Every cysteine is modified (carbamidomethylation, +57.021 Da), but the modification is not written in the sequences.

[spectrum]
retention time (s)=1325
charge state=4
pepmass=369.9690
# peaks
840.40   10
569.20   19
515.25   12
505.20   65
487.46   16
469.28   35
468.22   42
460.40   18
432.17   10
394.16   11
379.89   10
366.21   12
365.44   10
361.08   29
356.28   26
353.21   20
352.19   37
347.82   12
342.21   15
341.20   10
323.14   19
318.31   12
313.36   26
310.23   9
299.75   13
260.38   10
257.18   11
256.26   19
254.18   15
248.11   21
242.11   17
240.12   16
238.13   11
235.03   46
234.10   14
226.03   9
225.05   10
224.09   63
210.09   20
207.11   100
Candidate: QVLAKPGTITPHSK [very strong]
Modified residues: none; Theoretical neutral mass: 1475.8460 Da; Mass error: +0.6 ppm; Matched intensity: 34%; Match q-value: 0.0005; Taxon: Bacillus subtilis; Residues whose order the peaks leave open: Q1-L3, A4-P6, T8-I9, P11-H12, S13-K14
Fragment assignments: 234.10: y2, 468.22: y4, 235.03: y4 2+, 569.20: y5, 840.40: y8, 341.20: b3, 347.82: b7 2+, 505.20: b10 2+, 210.09: b2-H2O, 323.14: b3-H2O, 394.16: b4-H2O, 313.36: y9 3+ or a3, 365.44: parent-H2O 4+

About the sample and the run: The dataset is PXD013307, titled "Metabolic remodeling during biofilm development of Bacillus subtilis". Species: Bacillus subtilis subsp. subtilis NCIB 3610 = ATCC 6051 = DSM 10. Digestion protease: trypsin. How were the ions fragmented? By HCD. Fragment tolerance: 0.5 m/z.